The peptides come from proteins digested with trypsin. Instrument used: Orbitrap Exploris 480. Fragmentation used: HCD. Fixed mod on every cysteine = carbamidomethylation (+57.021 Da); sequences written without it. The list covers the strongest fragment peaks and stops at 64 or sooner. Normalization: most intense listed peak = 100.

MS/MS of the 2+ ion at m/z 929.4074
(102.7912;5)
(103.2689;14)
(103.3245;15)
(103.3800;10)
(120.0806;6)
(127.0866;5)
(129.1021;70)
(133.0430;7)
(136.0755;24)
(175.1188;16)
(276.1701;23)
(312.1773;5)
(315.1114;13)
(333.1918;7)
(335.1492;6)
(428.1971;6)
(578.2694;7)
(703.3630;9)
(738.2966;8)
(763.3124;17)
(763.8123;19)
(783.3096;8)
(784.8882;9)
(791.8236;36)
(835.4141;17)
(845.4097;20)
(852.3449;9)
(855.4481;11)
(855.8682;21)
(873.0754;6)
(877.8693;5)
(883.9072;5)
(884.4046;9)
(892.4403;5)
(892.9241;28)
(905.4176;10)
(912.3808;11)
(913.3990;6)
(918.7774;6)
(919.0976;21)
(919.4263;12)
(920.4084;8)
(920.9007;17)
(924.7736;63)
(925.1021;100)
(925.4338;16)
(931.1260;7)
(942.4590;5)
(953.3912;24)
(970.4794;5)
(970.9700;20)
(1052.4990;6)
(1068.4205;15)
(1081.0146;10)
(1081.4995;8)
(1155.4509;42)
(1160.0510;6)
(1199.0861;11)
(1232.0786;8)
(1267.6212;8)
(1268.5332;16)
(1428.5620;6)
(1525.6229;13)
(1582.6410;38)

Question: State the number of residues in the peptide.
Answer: Residues: 16.

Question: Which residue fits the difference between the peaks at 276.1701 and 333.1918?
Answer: The residue mass of glycine (G) is 57.0215, which matches the gap of 57.0217.

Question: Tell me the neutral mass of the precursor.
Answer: Computed: 1856.800 Da. Method: (m/z − 1.00728) × 2.

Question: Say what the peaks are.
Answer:
mz,ion
175.1188,y1
335.1492,y2
578.2694,y5
738.2966,y6
852.3449,y7
953.3912,y8
1068.4205,y9
1155.4509,y10
1268.5332,y11
1428.5620,y12
1525.6229,y13
763.3124,y13++
1582.6410,y14
791.8236,y14++
855.8682,y15++
276.1701,b2
333.1918,b3
703.3630,b6
905.4176,b8
783.3096,y14-NH3++
315.1114,int GPC
428.1971,int GPCL
120.0806,Imm-F
133.0430,Imm-C(cam)
763.8123,y13++ isotope

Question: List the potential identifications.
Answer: FKGPCLSDTNCGSVCR
How sure: 0.99
Other possibilities: none